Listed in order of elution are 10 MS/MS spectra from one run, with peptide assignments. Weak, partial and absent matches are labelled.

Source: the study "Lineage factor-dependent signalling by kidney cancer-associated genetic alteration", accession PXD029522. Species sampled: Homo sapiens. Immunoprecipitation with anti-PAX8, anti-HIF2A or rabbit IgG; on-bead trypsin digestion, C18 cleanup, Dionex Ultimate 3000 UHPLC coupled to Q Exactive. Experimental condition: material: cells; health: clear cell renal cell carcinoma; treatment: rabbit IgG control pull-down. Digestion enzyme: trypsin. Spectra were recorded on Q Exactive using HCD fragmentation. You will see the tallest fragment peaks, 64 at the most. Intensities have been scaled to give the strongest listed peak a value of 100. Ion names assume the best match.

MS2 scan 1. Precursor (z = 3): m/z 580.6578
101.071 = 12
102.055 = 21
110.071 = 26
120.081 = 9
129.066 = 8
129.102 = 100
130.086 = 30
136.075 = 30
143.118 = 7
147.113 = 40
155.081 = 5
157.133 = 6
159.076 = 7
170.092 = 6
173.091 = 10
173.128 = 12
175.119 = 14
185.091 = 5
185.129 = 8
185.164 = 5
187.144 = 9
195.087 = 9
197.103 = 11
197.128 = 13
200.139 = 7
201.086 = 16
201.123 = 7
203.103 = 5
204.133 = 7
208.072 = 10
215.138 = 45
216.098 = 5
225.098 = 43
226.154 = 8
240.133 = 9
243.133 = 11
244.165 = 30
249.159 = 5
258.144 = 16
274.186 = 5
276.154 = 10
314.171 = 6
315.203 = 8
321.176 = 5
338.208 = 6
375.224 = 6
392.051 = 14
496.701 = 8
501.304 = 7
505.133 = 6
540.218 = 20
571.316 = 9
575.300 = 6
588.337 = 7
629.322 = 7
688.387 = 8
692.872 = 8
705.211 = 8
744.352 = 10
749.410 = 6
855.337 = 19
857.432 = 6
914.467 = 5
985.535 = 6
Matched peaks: 147.113 -> y1+ | 244.165 -> y2+ | 315.203 -> y3+ | 629.322 -> y6+ | 744.352 -> y7+ | 857.432 -> y8+ | 985.535 -> y9+ | 692.872 -> y13++ | 749.410 -> y14++ | 243.133 -> b2+ | 129.102 -> y1-H2O+ | 130.086 -> y1-NH3+ | 226.154 -> y2-H2O+ | 338.208 -> b3-H2O+ | 102.055 -> a1+ | 215.138 -> a2+ | 314.171 -> internal LAE | 101.071 -> immonium Q
Putative peptide: EILAEAKKLN(+0.98)DAQAPK
Conf.: very likely, 95%
Modifications: deamidation on N10
Chemical formula: C76H130N20O26
Share of listed intensity explained: 43%
Cleavages seen: 9 of 15
From protein: Immunoglobulin G-binding protein A (spa, P38507)

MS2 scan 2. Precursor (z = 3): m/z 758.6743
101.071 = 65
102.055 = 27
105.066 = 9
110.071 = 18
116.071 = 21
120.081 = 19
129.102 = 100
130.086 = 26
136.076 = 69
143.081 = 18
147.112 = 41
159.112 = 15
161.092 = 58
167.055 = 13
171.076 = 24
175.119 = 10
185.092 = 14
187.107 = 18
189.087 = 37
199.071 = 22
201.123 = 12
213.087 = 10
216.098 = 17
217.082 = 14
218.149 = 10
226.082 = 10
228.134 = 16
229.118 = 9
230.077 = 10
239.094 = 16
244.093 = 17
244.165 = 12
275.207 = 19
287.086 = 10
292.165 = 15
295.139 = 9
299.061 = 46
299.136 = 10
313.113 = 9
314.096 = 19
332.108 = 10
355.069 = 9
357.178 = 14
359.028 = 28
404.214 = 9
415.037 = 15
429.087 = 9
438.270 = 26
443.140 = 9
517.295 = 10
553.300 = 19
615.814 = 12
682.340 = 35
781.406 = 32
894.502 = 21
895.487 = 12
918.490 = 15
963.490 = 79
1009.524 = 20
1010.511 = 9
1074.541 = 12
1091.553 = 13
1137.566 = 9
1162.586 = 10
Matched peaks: 147.112 -> y1+ | 275.207 -> y2+ | 438.270 -> y3+ | 553.300 -> y4+ | 682.340 -> y5+ | 781.406 -> y6+ | 1009.524 -> y8+ | 1137.566 -> y9+ | 189.087 -> b2+ | 129.102 -> y1-H2O+ | 130.086 -> y1-NH3+ | 171.076 -> b2-H2O+ | 299.136 -> b3-H2O+ | 161.092 -> a2+ | 314.096 -> internal N(+0.98)SE-H2O | 332.108 -> internal N(+0.98)SE | 357.178 -> internal QDL | 101.071 -> immonium Q | 102.055 -> immonium E | 136.076 -> immonium Y
Putative peptide: TSQN(+0.98)SELN(+0.98)NM(+15.99)QDLVEDYKK
Conf.: long shot, 25%
Alternatives: TSQN(+0.98)SELNN(+0.98)M(+15.99)QDLVEDYKK [long shot, 25%]; TSQNSELN(+0.98)N(+0.98)M(+15.99)QDLVEDYKK [long shot, 25%]; TSQN(+0.98)SELNNM(+15.99)QDLVEDYKK via the M+1 peak [long shot, 5%]
From protein: Keratin, type II cytoskeletal 2 epidermal (KRT2, P35908)

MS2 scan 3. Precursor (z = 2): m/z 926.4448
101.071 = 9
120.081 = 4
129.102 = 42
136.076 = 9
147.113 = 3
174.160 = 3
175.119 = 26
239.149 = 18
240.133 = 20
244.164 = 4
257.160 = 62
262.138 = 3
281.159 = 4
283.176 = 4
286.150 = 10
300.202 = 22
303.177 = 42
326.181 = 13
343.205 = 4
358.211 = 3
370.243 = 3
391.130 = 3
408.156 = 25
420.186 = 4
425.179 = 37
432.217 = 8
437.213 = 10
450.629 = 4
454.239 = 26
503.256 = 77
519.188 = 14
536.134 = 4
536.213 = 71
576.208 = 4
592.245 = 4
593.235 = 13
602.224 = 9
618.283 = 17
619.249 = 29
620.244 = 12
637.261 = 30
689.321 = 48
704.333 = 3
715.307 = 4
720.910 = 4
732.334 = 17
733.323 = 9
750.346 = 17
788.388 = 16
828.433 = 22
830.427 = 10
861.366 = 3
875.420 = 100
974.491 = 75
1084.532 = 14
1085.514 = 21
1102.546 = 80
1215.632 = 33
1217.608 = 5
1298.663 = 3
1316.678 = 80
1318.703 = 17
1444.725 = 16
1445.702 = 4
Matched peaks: 175.119 -> y1+ | 303.177 -> y2+ | 432.217 -> y3+ | 503.256 -> y4+ | 618.283 -> y5+ | 689.321 -> y6+ | 788.388 -> y7+ | 875.420 -> y8+ | 974.491 -> y9+ | 1102.546 -> y10+ | 1215.632 -> y11+ | 1316.678 -> y12+ | 1444.725 -> y13+ | 257.160 -> b2+ | 408.156 -> b3+ | 536.213 -> b4+ | 637.261 -> b5+ | 750.346 -> b6+ | 286.150 -> y2-NH3+ | 1084.532 -> y10-H2O+ | 1085.514 -> y10-NH3+ | 1298.663 -> y12-H2O+ | 239.149 -> b2-H2O+ | 240.133 -> b2-NH3+ | 391.130 -> b3-NH3+ | 519.188 -> b4-NH3+ | 619.249 -> b5-H2O+ | 732.334 -> b6-H2O+ | 733.323 -> b6-NH3+ | 101.071 -> immonium Q
Putative peptide: KQC[+47.9847]QTLQVSVADAEQR
Conf.: toss-up, 40%

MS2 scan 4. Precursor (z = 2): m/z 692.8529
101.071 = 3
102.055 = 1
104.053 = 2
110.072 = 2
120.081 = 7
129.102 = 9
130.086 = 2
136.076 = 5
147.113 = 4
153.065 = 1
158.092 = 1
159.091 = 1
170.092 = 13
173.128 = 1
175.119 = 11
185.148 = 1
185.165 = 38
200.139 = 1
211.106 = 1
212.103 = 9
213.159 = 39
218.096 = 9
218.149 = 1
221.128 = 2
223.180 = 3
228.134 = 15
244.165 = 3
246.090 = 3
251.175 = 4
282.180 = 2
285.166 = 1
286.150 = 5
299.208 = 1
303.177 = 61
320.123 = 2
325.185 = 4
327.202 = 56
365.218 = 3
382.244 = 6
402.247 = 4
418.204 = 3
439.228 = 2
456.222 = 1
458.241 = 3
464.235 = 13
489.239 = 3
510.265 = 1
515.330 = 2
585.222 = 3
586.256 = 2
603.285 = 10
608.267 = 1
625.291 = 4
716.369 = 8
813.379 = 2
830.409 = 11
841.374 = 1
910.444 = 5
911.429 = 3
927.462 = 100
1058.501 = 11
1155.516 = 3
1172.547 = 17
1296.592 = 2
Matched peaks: 175.119 -> y1+ | 1058.501 -> y8+ | 1172.547 -> y9+ | 213.159 -> b2+ | 327.202 -> b3+ | 603.285 -> b5+ | 716.369 -> b6+ | 158.092 -> y1-NH3+ | 911.429 -> y7-H2O+ | 456.222 -> y7-H2O++ | 1155.516 -> y9-NH3+ | 586.256 -> b5-NH3+ | 185.165 -> a2+ | 299.208 -> a3+ | 102.055 -> immonium E | 104.053 -> immonium M | 120.081 -> immonium F
Putative peptide: VINQ(+0.98)M(+15.99)LEFAFR
Conf.: very likely, 95%
Modifications: deamidation on Q4 and oxidation on M5
Chemical formula: C63H97N15O18S
Share of listed intensity explained: 39%
Cleavages seen: 5 of 10

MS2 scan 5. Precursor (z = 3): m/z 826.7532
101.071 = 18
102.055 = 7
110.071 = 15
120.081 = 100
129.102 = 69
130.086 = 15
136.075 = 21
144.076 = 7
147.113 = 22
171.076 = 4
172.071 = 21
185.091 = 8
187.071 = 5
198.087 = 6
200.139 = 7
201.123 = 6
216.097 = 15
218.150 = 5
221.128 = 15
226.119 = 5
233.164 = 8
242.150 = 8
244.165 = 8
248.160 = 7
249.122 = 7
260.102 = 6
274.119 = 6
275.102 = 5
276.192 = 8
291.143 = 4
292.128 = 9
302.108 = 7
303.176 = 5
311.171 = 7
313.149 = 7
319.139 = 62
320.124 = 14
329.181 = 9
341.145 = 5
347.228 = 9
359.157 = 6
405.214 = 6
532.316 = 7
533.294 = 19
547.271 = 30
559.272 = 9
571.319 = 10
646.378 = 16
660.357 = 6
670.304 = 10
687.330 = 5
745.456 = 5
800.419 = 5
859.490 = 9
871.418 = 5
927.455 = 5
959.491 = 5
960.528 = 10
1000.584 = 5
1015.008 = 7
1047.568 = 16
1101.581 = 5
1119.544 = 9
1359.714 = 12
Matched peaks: 147.113 -> y1+ | 532.316 -> y5+ | 859.490 -> y8+ | 960.528 -> y9+ | 1047.568 -> y10+ | 1359.714 -> y13+ | 959.491 -> y18++ | 172.071 -> b2+ | 319.139 -> b3+ | 129.102 -> y1-H2O+ | 130.086 -> y1-NH3+ | 1015.008 -> y19-NH3++ | 144.076 -> a2+ | 291.143 -> a3+ | 311.171 -> internal IQS-H2O | 313.149 -> internal PSQ | 329.181 -> internal IQS | 359.157 -> internal KDD | 101.071 -> immonium Q | 102.055 -> immonium E | 120.081 -> immonium F
Putative peptide: NGFIQSLKDDPSQSTN(+0.98)VLGEAKK via the M+1 peak
Conf.: toss-up, 55%
Alternatives: NGFIQ(+0.98)SLKDDPSQSTN(+0.98)VLGEAKK [long shot, 15%]; N(+0.98)GFIQSLKDDPSQSTN(+0.98)VLGEAKK [long shot, 15%]
From protein: Immunoglobulin G-binding protein A (spa, P38507)

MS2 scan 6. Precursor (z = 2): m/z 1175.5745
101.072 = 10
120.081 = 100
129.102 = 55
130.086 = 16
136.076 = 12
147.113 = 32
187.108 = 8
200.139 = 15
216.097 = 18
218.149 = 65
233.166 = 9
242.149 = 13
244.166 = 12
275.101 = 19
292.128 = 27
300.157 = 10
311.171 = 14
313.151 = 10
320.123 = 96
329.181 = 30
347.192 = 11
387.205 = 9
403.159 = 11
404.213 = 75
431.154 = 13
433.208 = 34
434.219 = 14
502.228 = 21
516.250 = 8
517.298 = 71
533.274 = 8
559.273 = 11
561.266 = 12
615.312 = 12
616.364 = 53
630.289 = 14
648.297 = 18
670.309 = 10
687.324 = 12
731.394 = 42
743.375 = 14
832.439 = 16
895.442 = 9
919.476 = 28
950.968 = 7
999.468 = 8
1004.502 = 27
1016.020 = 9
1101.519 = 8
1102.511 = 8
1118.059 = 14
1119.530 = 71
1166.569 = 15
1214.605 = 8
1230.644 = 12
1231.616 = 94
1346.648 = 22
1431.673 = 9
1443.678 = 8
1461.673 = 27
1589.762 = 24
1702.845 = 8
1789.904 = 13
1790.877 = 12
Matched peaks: 147.113 -> y1+ | 218.149 -> y2+ | 347.192 -> y3+ | 404.213 -> y4+ | 517.298 -> y5+ | 616.364 -> y6+ | 731.394 -> y7+ | 832.439 -> y8+ | 919.476 -> y9+ | 1231.616 -> y12+ | 1346.648 -> y13+ | 1461.673 -> y14+ | 1589.762 -> y15+ | 1702.845 -> y16+ | 895.442 -> y17++ | 1016.020 -> y19++ | 1118.059 -> y21++ | 320.123 -> b3+ | 433.208 -> b4+ | 561.266 -> b5+ | 648.297 -> b6+ | 1004.502 -> b9+ | 1119.530 -> b10+ | 1431.673 -> b13+ | 1102.511 -> b21++ | 129.102 -> y1-H2O+ | 130.086 -> y1-NH3+ | 200.139 -> y2-H2O+ | 329.181 -> y3-H2O+ | 559.273 -> y11-NH3++ | 950.968 -> y18-NH3++ | 630.289 -> b6-H2O+ | 743.375 -> b7-H2O+ | 1101.519 -> b10-H2O+ | 292.128 -> a3+ | 533.274 -> a5+ | 1166.569 -> parent-H2O++ | 216.097 -> internal QS | 242.149 -> internal IQ | 300.157 -> internal LGE | 313.151 -> internal PSQ | 101.072 -> immonium Q | 120.081 -> immonium F
Putative peptide: N(+0.98)GFIQSLKDDPSQSTN(+0.98)VLGEAK
Conf.: near certain, 99%
Modifications: deamidation on N1 and deamidation on N16
Chemical formula: C100H160N26O39
Share of listed intensity explained: 84%
Cleavages seen: 18 of 21
From protein: Immunoglobulin G-binding protein A (spa, P38507)

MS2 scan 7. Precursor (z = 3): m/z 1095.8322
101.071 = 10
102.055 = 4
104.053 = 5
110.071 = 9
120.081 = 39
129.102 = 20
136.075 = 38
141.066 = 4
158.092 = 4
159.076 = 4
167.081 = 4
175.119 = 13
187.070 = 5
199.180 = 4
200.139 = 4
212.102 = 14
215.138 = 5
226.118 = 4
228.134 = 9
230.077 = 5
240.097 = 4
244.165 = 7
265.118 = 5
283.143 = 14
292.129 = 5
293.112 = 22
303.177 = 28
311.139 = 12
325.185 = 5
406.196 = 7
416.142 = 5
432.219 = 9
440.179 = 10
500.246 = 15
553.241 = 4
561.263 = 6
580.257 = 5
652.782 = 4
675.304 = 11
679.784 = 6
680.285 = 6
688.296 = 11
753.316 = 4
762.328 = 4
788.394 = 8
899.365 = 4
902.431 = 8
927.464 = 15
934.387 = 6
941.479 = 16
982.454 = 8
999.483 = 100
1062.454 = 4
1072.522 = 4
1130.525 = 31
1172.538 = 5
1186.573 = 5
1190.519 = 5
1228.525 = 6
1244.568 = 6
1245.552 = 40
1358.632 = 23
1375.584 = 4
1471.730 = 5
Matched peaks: 175.119 -> y1+ | 303.177 -> y2+ | 432.219 -> y3+ | 561.263 -> y4+ | 675.304 -> y5+ | 788.394 -> y6+ | 902.431 -> y7+ | 999.483 -> y8+ | 500.246 -> y8++ | 1130.525 -> y9+ | 1245.552 -> y10+ | 1358.632 -> y11+ | 1471.730 -> y12+ | 187.070 -> b2+ | 416.142 -> b4+ | 934.387 -> b8+ | 1062.454 -> b9+ | 1190.519 -> b10+ | 652.782 -> b11++ | 1375.584 -> b12+ | 688.296 -> b12++ | 158.092 -> y1-NH3+ | 982.454 -> y8-NH3+ | 1228.525 -> y10-NH3+ | 679.784 -> b12-NH3++ | 753.316 -> b13-NH3++ | 899.365 -> b15-NH3++ | 159.076 -> a2+ | 200.139 -> internal NL-CO | 212.102 -> internal PN | 228.134 -> internal NL | 230.077 -> internal DN | 265.118 -> internal YE-CO | 283.143 -> internal FY-CO | 293.112 -> internal YE | 311.139 -> internal FY | 325.185 -> internal PNL | 406.196 -> internal YEI | 440.179 -> internal FYE | 101.071 -> immonium Q | 102.055 -> immonium E | 104.053 -> immonium M | 120.081 -> immonium F | 136.075 -> immonium Y | 680.285 -> b12-NH3++ M+1
Putative peptide: ADNN(+0.98)FNKEQQNAFYEILN(+0.98)MPNLNEEQR
Conf.: toss-up, 55%
Alternatives: ADN(+0.98)NFNKEQQNAFYEILN(+0.98)MPNLNEEQR [toss-up, 40%]
From protein: Immunoglobulin G-binding protein A (spa, P38507)

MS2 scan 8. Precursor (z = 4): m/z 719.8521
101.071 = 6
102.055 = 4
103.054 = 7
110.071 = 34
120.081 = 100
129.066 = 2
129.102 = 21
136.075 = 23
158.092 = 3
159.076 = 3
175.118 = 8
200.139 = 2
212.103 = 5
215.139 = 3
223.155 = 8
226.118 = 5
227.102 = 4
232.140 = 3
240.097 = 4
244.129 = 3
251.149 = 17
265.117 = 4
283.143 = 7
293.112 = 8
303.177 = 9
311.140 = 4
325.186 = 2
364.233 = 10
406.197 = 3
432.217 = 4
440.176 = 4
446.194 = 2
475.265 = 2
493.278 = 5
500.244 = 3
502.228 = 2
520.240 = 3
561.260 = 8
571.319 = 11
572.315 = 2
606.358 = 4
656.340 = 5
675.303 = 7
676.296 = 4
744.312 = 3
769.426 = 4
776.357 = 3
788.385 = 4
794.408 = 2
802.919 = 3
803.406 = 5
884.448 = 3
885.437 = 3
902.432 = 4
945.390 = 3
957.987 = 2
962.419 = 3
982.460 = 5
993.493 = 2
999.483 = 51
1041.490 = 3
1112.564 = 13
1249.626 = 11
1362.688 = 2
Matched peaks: 175.118 -> y1+ | 303.177 -> y2+ | 432.217 -> y3+ | 561.260 -> y4+ | 675.303 -> y5+ | 788.385 -> y6+ | 902.432 -> y7+ | 999.483 -> y8+ | 500.244 -> y8++ | 1112.564 -> y9+ | 1249.626 -> y10+ | 802.919 -> y13++ | 884.448 -> y14++ | 957.987 -> y15++ | 993.493 -> y16++ | 520.240 -> b4+ | 776.357 -> b6+ | 446.194 -> b7++ | 962.419 -> b8+ | 158.092 -> y1-NH3+ | 982.460 -> y8-NH3+ | 794.408 -> y13-NH3++ | 502.228 -> b4-H2O+ | 945.390 -> b8-NH3+ | 212.103 -> internal PN | 223.155 -> internal LH-CO | 244.129 -> internal N(+0.98)K | 251.149 -> internal LH | 265.117 -> internal YE-CO | 283.143 -> internal FY-CO | 293.112 -> internal YE | 311.140 -> internal FY | 325.186 -> internal LPN | 364.233 -> internal ILH | 406.197 -> internal YEI | 493.278 -> internal EILH | 101.071 -> immonium Q | 102.055 -> immonium E | 110.071 -> immonium H | 120.081 -> immonium F | 136.075 -> immonium Y
Putative peptide: FN(+0.98)KEQQN(+0.98)AFYEILHLPNLNEEQR
Conf.: very likely, 85%
Alternatives: FN(+0.98)KEQQ(+0.98)NAFYEILHLPNLNEEQR [long shot, 5%]; FN(+0.98)KEQ(+0.98)QNAFYEILHLPNLNEEQR [long shot, 5%]
Modifications: deamidation on N2 and deamidation on N7
Chemical formula: C128H190N34O42
Share of listed intensity explained: 79%
Cleavages seen: 16 of 22
From protein: Immunoglobulin G-binding protein A (spa, P38507)

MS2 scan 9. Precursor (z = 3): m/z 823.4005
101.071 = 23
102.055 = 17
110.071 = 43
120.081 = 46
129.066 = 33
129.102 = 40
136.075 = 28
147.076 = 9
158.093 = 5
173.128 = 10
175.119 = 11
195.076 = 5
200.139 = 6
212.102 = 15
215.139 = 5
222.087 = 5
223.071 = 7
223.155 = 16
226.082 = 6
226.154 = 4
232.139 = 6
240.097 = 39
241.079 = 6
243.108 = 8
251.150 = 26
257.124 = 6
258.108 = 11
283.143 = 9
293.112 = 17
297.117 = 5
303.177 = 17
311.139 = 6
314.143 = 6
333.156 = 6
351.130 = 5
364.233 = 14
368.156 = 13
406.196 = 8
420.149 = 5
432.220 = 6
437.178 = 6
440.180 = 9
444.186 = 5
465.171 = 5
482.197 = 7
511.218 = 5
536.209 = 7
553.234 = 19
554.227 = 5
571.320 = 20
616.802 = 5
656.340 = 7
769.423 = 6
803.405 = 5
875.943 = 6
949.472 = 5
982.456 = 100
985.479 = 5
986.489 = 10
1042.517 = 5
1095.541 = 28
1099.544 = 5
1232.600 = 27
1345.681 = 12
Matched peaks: 175.119 -> y1+ | 303.177 -> y2+ | 432.220 -> y3+ | 982.456 -> y8+ | 1095.541 -> y9+ | 1232.600 -> y10+ | 616.802 -> y10++ | 1345.681 -> y11+ | 875.943 -> y14++ | 949.472 -> y15++ | 258.108 -> b2+ | 158.093 -> y1-NH3+ | 240.097 -> b2-H2O+ | 241.079 -> b2-NH3+ | 368.156 -> b3-H2O+ | 482.197 -> b4-H2O+ | 553.234 -> b5-H2O+ | 102.055 -> a1+ | 195.076 -> internal PN(-17.03) | 223.155 -> internal LH-CO | 243.108 -> internal QN | 251.150 -> internal LH | 257.124 -> internal QQ | 283.143 -> internal FY-CO | 293.112 -> internal YE | 311.139 -> internal FY | 314.143 -> internal QNA | 333.156 -> internal NAF | 364.233 -> internal ILH | 406.196 -> internal YEI | 440.180 -> internal FYE | 511.218 -> internal AFYE | 101.071 -> immonium Q | 110.071 -> immonium H | 120.081 -> immonium F | 136.075 -> immonium Y
Putative peptide: EQQNAFYEILHLPN(-17.03)LNEEQR
Conf.: long shot, 35%
Alternatives: EQQNAFYEILHLPNLN(-17.03)EEQR [long shot, 35%]

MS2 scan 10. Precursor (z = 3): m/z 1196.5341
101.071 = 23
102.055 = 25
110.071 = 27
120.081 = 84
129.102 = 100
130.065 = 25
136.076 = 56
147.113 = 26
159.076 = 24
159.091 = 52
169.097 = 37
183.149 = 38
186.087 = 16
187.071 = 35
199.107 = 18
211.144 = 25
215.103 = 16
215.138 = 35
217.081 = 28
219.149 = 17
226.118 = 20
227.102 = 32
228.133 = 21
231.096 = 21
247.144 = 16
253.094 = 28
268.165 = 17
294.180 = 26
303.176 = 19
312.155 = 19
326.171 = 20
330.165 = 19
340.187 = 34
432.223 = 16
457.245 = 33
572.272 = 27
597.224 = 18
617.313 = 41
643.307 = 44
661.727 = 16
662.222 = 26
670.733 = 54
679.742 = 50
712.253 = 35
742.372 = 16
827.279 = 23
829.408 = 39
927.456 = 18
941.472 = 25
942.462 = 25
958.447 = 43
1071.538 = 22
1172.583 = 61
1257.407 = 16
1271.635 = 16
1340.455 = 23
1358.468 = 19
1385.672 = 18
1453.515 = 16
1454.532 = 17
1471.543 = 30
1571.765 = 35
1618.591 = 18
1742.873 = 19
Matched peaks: 147.113 -> y1+ | 294.180 -> y2+ | 457.245 -> y3+ | 572.272 -> y4+ | 643.307 -> y5+ | 742.372 -> y6+ | 829.408 -> y7+ | 958.447 -> y8+ | 1071.538 -> y9+ | 1172.583 -> y10+ | 1271.635 -> y11+ | 1385.672 -> y12+ | 1571.765 -> y14+ | 253.094 -> b2+ | 597.224 -> b5+ | 712.253 -> b6+ | 827.279 -> b7+ | 1257.407 -> b11+ | 1358.468 -> b12+ | 679.742 -> b12++ | 1471.543 -> b13+ | 129.102 -> y1-H2O+ | 927.456 -> y17-NH3++ | 1340.455 -> b12-H2O+ | 670.733 -> b12-H2O++ | 1454.532 -> b13-NH3+ | 159.076 -> internal Q(+0.98)G-CO | 187.071 -> internal Q(+0.98)G | 215.138 -> internal TI | 217.081 -> internal SE | 219.149 -> internal FV-CO | 228.133 -> internal GLG | 247.144 -> internal FV | 312.155 -> internal IES-H2O | 330.165 -> internal IES | 101.071 -> immonium Q | 102.055 -> immonium E | 110.071 -> immonium H | 120.081 -> immonium F | 136.076 -> immonium Y
Putative peptide: HDSEQDN(+0.98)SDNNTIFVQ(+0.98)GLGENVTIESVADYFK
Conf.: toss-up, 50%
Alternatives: HDSEQDN(+0.98)SDNNTIFVQGLGENVTIESVADYFK via the M+1 peak [long shot, 35%]; HDSEQDN(+0.98)SDNNTIFVQGLGEN(+0.98)VTIESVADYFK [long shot, 10%]
From protein: RNA-binding protein FUS (FUS, P35637)